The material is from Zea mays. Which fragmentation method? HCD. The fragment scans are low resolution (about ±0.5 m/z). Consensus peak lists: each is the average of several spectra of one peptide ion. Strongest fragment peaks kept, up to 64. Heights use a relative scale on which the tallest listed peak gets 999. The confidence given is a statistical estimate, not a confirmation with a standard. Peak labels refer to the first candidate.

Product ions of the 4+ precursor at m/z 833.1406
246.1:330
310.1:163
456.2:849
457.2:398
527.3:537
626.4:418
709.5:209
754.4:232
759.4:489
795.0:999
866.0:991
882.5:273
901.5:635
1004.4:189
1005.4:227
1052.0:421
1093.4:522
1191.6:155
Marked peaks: 246.1 y_2; 456.2 y_4; 527.3 y_5; 626.4 y_6; 754.4 y_7; 759.4 b_13^2; 795.0 b_14^2; 866.0 b_16^2; 882.5 y_9; 901.5 b_17^2; 1052.0 b_20^2; 1191.6 y_24-H2O^2
Candidate peptides:
1. [+42.0106]-AEPAEHRPAEEEEAAAAGEDEDTGAQVAPIVK (confidence 0.90)
Elemental formula: C139H217N39O56 | Monoisotopic mass: 3328.5331 Da | Explained intensity: 79%